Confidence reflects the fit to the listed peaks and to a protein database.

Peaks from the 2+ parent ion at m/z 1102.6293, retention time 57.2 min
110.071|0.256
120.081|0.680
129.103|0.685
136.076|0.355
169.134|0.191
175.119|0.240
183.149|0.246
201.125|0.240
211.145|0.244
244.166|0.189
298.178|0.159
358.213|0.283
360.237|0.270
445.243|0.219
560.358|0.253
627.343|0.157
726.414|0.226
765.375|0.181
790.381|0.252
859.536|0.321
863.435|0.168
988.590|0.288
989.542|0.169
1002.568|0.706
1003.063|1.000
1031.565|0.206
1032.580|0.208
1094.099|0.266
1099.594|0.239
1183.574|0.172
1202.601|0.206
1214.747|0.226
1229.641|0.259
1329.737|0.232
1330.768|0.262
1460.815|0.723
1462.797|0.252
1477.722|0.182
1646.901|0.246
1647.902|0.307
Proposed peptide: VTPLFSVMDILESVISIGKR
Posterior probability: 0.90
Competing matches: none close
Molecular formula: C100H170N24O29S
Precursor mass error: +7.0 ppm
Intensity explained: 61%
Backbone bonds with an ion: 10 of 19
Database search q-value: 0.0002
Species: Akkermansia muciniphila
Precursor neutral mass: 2203.244 Da
Residues whose order the peaks leave open: V1-T2, L4-F5, S6-V7, M8-D9, S13-I15, S16-I17, G18-K19
Annotated peaks: {"imm. F": 120.081, "y1": 175.119, "int. PL-CO": 183.149, "b2": 201.125, "int. PL": 211.145, "b3": 298.178, "int. PLF": 358.213, "y3": 360.237, "int. PLFS": 445.243, "y5": 560.358, "b6-H2O": 627.343, "b7-H2O": 726.414, "y8": 859.536, "y9": 988.590, "y18++": 1002.568, "y18++ isotope": 1003.063, "precursor-NH3++": 1094.099, "y11": 1214.747, "y13": 1460.815, "y15": 1646.901, "y15 isotope": 1647.902}

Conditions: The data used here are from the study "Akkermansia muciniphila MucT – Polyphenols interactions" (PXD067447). Source species: Akkermansia muciniphila ATCC BAA-835. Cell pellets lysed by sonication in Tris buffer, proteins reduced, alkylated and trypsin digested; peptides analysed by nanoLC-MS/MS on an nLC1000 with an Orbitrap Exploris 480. Recorded for this sample: strain: MucT (ATCC BAA-835); material: cells; medium: basal medium; treatment: vehicle control; time: 21 h. Proteolysis: trypsin. Fragmentation was carried out by HCD, with Orbitrap Exploris 480 as the instrument.